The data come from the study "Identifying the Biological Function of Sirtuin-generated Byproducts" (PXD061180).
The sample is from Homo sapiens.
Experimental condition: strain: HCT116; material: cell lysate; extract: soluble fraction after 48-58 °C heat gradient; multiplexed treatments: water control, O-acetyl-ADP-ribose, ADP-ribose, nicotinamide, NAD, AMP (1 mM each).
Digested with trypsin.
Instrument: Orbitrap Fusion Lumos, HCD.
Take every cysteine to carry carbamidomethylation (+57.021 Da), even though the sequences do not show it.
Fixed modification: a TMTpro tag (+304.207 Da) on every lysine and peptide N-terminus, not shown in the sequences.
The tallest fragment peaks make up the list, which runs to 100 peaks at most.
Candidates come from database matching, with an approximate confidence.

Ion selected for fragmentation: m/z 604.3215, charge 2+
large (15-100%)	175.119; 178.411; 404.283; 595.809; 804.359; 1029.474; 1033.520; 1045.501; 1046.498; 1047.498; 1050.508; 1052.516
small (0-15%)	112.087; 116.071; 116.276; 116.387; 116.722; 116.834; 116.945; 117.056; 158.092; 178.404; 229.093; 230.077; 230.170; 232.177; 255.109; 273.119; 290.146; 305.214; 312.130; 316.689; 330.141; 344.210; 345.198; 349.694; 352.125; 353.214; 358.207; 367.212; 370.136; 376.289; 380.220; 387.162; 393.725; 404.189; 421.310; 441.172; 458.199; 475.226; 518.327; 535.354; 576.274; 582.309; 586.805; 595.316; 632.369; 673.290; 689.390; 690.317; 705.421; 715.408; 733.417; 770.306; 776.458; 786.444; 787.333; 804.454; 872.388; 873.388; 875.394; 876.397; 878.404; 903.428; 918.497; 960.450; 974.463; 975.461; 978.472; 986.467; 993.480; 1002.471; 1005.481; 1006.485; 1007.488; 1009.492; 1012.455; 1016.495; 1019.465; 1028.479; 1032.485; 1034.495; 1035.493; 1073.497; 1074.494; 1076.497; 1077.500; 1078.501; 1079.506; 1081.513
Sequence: VGGGGTAGGDR [0.99]
Bonds covered: 7 of 10; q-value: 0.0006; Source protein: Eukaryotic translation initiation factor 3 subunit J (EIF3J, O75822); Protein positions: 28-38; Organism: Homo sapiens; Observed mass: 1206.628 Da
Fragment ions: [(175.119, "y1"), (804.359, "y10"), (1033.520, "b10"), (404.283, "b1"), (595.809, "precursor-NH3++"), (632.369, "b5"), (804.454, "b7"), (518.327, "b3"), (733.417, "b6"), (387.162, "y4-NH3"), (595.316, "precursor-H2O++"), (376.289, "a1"), (690.317, "y8"), (787.333, "y10-NH3"), (305.214, "cleaved tag"), (273.119, "y2-NH3"), (576.274, "y6"), (475.226, "y5"), (158.092, "y1-NH3"), (673.290, "y8-NH3"), (918.497, "b9"), (290.146, "y2"), (715.408, "b6-H2O"), (404.189, "y4"), (458.199, "y5-NH3"), (776.458, "a7"), (705.421, "a6"), (786.444, "b7-H2O"), (230.077, "int. GGD"), (112.087, "imm. R-NH3"), (330.141, "y3-NH3"), (229.093, "int. GGGG")]